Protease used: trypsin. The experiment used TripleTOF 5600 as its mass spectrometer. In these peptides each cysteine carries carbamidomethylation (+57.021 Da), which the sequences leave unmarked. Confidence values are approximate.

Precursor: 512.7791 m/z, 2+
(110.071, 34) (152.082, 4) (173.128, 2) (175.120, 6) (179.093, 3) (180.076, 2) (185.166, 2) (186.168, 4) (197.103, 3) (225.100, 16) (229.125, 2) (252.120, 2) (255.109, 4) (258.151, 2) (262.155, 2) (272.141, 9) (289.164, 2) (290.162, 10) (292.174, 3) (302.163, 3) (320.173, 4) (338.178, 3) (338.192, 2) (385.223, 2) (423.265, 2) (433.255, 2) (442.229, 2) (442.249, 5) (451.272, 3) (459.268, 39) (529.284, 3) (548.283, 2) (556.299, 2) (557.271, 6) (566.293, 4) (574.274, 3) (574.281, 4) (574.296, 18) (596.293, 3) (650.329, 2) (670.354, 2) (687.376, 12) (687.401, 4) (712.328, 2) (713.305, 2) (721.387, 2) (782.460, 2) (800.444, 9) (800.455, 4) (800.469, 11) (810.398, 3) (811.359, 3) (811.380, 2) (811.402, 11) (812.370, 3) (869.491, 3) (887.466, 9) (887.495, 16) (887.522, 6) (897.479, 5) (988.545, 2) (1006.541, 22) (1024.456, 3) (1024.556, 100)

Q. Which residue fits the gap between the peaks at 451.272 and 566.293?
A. Observed 115.021, residue mass 115.027, matched to aspartate (D).

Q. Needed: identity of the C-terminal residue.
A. R (arginine).

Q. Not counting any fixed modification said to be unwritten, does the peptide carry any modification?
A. No modification to report.

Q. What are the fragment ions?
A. y1 at 175.120 | y2 at 289.164 | y4 at 459.268 | y5 at 574.296 | y6 at 687.376 | y7 at 800.469 | y8 at 887.495 | b2 at 225.100 | b3 at 338.178 | b4 at 451.272 | b5 at 566.293 | y3-NH3 at 385.223 | y4-NH3 at 442.249 | y5-NH3 at 557.271 | y6-NH3 at 670.354 | y7-H2O at 782.460 | y8-H2O at 869.491 | b3-H2O at 320.173 | b4-H2O at 433.255 | b5-H2O at 548.283 | a2 at 197.103 | prec at 1024.556 | immonium H at 110.071

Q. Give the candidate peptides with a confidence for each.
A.
1. HSLIDGINR, 99%

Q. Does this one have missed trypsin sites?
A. No missed sites.

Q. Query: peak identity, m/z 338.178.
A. That's b3 at m/z 338.178, in other words the first 3 residues (HSL), charge 1+.